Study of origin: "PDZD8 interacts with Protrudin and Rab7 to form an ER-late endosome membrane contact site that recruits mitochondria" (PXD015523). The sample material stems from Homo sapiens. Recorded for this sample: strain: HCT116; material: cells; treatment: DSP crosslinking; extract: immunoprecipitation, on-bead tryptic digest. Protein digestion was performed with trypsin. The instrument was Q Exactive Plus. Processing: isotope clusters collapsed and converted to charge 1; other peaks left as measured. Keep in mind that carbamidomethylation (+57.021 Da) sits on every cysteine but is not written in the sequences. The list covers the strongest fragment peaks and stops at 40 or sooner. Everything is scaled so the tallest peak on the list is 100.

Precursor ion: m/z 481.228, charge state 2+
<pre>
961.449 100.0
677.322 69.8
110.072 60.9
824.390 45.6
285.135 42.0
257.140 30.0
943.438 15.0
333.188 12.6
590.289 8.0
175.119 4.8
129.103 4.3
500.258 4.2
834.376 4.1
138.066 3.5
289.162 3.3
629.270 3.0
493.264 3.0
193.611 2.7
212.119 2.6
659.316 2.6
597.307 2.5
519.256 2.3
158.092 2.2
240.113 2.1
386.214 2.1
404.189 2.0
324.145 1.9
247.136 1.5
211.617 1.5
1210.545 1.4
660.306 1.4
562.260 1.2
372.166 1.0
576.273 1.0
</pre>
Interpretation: HFSAADASR - 0.99
Monoisotopic mass: 960.4413 Da; Protein's organism: Homo sapiens; Order not shown by the fragments: A5-D6, A7-S8
Peak identities: precursor at 961.449, y(7) at 677.322, H immonium at 110.072, y(8) at 824.390, b(2) at 285.135, a(2) at 257.140, y(3) at 333.188, y(6) at 590.289, y(1) at 175.119, b(6) at 629.270, y(7)-H2O at 659.316, y(5) at 519.256, y(1)-NH3 at 158.092, y(8)-NH3(2+) at 404.189, b(3) at 372.166